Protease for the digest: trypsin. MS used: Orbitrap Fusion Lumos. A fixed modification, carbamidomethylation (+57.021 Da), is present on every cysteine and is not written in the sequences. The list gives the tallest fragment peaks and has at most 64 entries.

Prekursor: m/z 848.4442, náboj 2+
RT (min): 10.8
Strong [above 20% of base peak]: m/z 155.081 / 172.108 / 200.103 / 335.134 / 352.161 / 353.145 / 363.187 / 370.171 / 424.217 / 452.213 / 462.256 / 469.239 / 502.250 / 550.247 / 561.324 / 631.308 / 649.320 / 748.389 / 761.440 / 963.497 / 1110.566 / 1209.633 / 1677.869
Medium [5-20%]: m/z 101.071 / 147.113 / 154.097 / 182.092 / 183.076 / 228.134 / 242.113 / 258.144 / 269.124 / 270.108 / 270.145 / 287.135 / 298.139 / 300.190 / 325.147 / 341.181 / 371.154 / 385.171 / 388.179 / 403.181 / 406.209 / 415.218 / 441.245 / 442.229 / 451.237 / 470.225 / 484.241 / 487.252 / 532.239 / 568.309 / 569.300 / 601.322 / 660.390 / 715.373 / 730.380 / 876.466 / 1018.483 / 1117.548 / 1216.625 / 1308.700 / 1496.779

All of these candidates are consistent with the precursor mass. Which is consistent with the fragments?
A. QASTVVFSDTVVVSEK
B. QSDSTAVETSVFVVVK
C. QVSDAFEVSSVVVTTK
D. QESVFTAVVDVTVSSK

QASTVVFSDTVVVSEK, listed as A. The b and y ions that match come to 16 for A, 1 for B, 2 for C and 1 for D.

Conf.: 0.99
Explained peaks: y1 147.11; y3 363.19; y4 462.26; y5 561.32; y6 660.39; y7 761.44; y8 876.47; y9 963.50; y10 1110.57; y11 1209.63; y12 1308.70; y14 1496.78; b2 200.10; b3 287.14; b4 388.18; b5 487.25; y2-18 258.14; b2-18 182.09; b2-17 183.08; b3-18 269.12; b3-17 270.11; b4-18 370.17; b4-17 371.15; b5-18 469.24; b5-17 470.23; b6-18 568.31; b7-18 715.37; b10-18 1018.48; b11-18 1117.55; b12-18 1216.63; a1 101.07; a2 172.11; internal-TVV 300.19; internal-SDTV 403.18; internal-DTVV 415.22